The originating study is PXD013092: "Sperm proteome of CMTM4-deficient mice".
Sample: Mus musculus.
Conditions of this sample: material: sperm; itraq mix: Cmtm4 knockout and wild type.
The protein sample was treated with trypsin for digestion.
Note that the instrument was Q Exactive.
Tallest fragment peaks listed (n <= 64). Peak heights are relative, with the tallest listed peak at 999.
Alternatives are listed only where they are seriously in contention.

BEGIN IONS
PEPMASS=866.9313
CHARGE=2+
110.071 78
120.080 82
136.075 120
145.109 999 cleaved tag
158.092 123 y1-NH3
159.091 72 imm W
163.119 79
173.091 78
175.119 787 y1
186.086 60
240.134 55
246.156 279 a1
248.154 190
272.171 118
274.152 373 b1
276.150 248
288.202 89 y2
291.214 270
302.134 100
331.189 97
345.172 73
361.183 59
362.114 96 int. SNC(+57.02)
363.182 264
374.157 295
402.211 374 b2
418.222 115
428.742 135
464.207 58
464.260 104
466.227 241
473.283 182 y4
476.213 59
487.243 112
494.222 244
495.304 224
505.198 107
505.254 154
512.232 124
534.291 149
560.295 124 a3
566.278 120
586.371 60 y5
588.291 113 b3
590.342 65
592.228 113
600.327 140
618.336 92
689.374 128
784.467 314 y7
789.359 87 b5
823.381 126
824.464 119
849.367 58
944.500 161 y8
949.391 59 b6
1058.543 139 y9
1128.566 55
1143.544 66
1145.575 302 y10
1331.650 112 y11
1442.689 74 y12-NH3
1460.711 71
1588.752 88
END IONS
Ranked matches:
1. (+144.10)-EQWSNC(+57.02)PTIGQIR - 0.99
Mods: an iTRAQ 4-plex tag on the N-terminus and carbamidomethylation on C6
Elemental formula: C71[13C]3H117N22[15N]O23S
Calculated mass: 1731.8484 Da
Error: -0.2 ppm
Bonds covered: 10 of 12
Protein match: Cathepsin B (Ctsb, P10605)
Protein's organism: Mus musculus
Stretches of unproven order: P7-T8, G10-Q11